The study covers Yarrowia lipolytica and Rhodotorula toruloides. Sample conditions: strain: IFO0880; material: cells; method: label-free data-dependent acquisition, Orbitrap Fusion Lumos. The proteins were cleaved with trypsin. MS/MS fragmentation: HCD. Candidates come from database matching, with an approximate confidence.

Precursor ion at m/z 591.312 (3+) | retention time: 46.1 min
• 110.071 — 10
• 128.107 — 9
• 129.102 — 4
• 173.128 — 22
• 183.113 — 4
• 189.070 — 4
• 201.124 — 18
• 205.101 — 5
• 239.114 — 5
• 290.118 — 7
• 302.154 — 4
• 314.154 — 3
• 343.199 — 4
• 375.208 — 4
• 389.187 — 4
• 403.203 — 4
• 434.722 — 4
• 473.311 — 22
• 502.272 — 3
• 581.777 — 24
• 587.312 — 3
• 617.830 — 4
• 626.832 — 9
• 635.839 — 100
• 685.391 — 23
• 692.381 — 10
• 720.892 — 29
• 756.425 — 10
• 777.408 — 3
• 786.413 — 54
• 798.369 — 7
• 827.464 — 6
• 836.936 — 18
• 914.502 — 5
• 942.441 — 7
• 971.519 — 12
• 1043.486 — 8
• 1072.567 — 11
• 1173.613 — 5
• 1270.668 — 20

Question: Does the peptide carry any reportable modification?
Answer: No reportable modification.

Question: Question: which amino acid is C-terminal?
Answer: Lysine (K).

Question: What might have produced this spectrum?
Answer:
* VTMGLPTTGSAAPDPTKK, firm

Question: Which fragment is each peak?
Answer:
ion	m/z
y4	473.311
y6	685.391
y6^2	343.199
y7	756.425
y8	827.464
y9	914.502
y10	971.519
y11	1072.567
y12	1173.613
y12^2	587.312
y13	1270.668
y13^2	635.839
y14^2	692.381
y15^2	720.892
y16^2	786.413
y17^2	836.936
b2	201.124
b4	389.187
b5	502.272
y1-H2O	129.102
y13-H2O^2	626.832
y16-H2O^2	777.408
b2-H2O	183.113
b3-H2O	314.154
a2	173.128
internal-MG	189.070
internal-TMG	290.118
internal-MGL	302.154
internal-TMGL	403.203

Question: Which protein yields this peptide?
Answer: RHTO0S03e09956g1_1 (RHTO0S_03e09956g, A0A061AUW4, Rhodotorula toruloides), residues 367 to 384 (shared; other genes: 3).

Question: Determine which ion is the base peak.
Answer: m/z 635.839 is labelled y13^2, which refers to the last 13 residues (PTTGSAAPDPTKK), charge 2+.